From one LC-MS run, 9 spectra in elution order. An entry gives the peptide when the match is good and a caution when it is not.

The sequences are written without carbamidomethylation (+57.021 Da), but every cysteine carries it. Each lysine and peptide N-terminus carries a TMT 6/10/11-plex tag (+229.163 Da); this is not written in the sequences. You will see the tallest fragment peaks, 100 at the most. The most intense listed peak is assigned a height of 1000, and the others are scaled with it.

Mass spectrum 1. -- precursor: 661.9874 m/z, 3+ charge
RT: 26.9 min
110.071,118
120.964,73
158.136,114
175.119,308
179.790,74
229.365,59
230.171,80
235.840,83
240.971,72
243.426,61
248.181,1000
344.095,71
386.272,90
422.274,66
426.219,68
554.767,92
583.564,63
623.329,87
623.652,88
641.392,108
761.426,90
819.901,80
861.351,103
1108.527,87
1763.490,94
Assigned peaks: no ion series assigned
ID: no confident match

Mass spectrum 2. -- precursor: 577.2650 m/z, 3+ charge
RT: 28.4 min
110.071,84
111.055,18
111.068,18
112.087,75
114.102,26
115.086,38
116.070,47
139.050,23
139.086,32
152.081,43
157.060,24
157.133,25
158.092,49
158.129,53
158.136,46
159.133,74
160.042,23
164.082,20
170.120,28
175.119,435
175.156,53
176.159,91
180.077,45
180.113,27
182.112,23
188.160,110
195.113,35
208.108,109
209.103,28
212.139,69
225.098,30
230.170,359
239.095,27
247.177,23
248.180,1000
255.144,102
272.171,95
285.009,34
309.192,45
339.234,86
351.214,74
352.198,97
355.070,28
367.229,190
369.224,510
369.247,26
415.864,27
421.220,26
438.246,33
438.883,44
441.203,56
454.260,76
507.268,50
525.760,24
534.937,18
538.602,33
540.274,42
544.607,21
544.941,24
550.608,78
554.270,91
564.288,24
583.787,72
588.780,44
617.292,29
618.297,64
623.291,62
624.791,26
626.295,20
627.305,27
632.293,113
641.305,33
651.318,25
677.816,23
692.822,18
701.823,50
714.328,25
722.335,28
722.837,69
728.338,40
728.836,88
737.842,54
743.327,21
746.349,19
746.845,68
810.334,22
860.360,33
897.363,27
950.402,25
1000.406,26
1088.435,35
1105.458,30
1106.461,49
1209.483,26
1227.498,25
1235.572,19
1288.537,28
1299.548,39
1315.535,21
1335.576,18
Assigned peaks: no ion series assigned
ID: not identified

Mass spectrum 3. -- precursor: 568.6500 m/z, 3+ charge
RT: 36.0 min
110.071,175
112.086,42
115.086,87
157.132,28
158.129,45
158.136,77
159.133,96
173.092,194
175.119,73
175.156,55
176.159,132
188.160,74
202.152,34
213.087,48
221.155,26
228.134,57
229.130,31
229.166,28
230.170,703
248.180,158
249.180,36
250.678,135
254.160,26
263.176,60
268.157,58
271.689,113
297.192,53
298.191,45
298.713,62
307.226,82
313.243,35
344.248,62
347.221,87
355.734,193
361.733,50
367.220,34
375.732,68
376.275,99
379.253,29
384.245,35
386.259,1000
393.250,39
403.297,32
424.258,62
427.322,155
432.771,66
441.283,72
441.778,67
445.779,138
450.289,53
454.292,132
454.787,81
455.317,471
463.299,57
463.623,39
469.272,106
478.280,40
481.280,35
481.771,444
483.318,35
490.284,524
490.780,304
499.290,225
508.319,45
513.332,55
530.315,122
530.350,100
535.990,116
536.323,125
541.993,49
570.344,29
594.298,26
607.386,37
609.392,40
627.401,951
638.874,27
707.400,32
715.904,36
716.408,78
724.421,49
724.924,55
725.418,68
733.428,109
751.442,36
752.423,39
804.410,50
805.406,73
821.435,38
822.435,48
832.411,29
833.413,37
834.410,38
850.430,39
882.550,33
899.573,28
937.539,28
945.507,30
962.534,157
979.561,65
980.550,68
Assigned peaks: no ion series assigned
ID: unknown

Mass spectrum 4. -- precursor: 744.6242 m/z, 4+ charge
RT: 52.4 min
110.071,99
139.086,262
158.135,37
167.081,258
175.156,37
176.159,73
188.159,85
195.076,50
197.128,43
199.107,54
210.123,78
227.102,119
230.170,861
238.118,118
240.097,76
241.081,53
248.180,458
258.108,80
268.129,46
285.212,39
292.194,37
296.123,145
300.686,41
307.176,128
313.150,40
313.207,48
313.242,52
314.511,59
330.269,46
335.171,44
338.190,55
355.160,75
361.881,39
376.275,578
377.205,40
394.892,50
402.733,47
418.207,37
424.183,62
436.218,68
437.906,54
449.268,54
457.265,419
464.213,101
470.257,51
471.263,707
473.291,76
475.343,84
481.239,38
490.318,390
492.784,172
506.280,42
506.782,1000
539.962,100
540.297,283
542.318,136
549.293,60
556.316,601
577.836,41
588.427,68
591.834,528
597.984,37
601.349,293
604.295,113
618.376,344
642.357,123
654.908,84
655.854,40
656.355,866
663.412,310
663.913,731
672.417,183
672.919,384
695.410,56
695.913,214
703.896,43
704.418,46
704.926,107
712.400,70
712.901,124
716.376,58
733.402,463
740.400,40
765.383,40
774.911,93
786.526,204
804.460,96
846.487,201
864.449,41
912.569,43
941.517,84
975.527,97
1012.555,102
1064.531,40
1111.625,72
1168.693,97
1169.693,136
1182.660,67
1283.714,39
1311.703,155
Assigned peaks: no ion series assigned
ID: no confident match

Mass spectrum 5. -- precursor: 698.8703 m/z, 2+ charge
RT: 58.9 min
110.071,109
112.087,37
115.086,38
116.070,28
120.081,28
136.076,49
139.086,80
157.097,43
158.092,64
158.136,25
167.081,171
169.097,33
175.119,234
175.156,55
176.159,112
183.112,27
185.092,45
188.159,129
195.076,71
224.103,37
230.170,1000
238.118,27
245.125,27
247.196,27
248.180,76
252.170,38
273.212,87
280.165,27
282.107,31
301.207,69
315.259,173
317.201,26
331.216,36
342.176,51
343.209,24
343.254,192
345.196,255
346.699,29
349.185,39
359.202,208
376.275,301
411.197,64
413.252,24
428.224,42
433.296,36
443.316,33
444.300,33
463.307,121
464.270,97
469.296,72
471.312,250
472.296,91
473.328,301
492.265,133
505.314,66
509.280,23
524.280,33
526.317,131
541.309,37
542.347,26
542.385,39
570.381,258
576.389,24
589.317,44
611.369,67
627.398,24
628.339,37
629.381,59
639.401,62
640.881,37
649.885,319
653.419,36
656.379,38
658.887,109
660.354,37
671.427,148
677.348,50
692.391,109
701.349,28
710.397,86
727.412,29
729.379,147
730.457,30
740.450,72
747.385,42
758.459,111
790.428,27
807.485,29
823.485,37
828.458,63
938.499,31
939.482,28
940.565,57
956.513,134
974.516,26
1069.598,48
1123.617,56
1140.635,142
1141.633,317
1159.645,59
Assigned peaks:
175.119	y(1) +R
359.202	y(3) +PS
343.254	b(1) +I
471.312	b(2) +Q
570.381	b(3) +V
671.427	b(4) +T
758.459	b(5) +S
158.092	y(1)-NH3
245.125	y(2)-NH3
342.176	y(3)-NH3
428.224	y(4)-H3PO4
541.309	y(5)-H3PO4
628.339	y(6)-H3PO4
828.458	y(8)-H3PO4
956.513	y(9)-H3PO4
653.419	b(4)-H2O
740.450	b(5)-H2O
940.565	b(7)-H3PO4
315.259	a(1)
443.316	a(2)
542.385	a(3)
649.885	parent-H3PO4²⁺
112.087	Imm-R-NH3
230.170	whole tag
ID: IQVTSLS(ph)PSR
Posterior probability: 0.85

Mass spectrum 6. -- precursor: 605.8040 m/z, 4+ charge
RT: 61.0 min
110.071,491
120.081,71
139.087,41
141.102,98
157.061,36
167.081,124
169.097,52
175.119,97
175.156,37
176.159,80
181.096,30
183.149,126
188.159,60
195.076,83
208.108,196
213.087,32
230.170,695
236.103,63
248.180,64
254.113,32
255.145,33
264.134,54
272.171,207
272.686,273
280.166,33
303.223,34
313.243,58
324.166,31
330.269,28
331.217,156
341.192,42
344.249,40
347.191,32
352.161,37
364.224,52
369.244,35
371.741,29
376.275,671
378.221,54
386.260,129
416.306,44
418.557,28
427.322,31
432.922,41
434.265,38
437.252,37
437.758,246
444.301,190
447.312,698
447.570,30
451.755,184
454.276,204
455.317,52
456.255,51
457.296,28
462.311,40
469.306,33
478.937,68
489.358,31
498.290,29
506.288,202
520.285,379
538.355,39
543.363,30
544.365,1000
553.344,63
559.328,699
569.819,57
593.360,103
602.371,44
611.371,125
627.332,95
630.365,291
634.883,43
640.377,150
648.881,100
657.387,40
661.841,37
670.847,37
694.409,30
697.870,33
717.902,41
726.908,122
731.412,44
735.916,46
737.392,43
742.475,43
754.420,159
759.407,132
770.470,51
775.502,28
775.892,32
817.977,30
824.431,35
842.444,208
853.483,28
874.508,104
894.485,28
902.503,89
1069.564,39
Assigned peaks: no ion series assigned
ID: no peptide assigned

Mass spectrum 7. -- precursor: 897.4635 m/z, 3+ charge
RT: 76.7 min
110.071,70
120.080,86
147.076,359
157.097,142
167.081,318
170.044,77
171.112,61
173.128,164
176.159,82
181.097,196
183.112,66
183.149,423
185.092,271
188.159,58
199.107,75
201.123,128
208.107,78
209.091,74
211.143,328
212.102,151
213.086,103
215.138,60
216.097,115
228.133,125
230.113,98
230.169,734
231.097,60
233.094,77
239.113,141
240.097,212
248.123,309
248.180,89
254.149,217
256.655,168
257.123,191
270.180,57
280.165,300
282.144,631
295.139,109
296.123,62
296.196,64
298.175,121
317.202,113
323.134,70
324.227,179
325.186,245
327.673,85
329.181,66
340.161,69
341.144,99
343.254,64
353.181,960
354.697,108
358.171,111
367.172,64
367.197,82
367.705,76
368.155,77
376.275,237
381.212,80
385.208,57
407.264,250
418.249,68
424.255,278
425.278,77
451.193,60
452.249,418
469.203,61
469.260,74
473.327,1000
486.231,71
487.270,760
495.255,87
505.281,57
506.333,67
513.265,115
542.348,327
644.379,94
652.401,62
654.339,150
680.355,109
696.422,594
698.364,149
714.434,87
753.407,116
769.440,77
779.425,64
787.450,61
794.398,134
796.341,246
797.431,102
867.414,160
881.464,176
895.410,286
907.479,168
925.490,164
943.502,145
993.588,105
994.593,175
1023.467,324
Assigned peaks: no ion series assigned
ID: unassigned

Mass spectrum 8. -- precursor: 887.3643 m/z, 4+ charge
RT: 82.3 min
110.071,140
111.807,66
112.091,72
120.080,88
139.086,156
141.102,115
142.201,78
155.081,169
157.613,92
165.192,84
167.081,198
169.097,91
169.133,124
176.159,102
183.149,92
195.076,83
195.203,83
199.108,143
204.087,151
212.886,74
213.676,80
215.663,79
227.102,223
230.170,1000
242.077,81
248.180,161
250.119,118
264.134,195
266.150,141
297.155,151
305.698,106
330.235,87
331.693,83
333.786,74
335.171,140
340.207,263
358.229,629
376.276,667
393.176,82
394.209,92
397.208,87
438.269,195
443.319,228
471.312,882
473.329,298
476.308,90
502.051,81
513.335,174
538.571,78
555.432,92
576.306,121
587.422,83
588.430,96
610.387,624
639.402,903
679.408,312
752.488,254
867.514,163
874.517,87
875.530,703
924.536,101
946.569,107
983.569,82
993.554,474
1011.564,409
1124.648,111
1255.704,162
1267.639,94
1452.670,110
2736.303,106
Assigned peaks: no ion series assigned
ID: no peptide assigned

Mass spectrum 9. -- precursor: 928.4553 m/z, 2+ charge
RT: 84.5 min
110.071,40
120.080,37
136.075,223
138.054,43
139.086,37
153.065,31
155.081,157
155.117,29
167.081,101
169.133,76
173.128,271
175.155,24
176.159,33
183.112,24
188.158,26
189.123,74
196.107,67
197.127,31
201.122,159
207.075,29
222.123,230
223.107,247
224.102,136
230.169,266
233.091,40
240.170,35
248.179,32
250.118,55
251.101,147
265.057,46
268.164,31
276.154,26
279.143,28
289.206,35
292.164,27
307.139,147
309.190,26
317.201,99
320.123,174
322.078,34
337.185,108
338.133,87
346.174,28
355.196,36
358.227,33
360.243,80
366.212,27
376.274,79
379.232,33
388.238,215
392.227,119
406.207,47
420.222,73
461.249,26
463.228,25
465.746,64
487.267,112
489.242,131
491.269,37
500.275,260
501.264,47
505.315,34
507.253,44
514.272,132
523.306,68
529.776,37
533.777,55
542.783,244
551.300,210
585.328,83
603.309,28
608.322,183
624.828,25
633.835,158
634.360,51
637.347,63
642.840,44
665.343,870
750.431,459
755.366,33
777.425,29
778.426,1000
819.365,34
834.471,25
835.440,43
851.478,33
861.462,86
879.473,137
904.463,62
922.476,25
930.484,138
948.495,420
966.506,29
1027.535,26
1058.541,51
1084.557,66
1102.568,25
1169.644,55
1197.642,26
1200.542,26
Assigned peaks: no ion series assigned
ID: no reliable match

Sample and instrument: Sample organism: Homo sapiens. Sample conditions: strain: KKU-100; material: biliary tract cancer cells; extract: IMAC phosphopeptide enrichment. Enzyme used for proteolysis: trypsin. These spectra were measured on Q Exactive.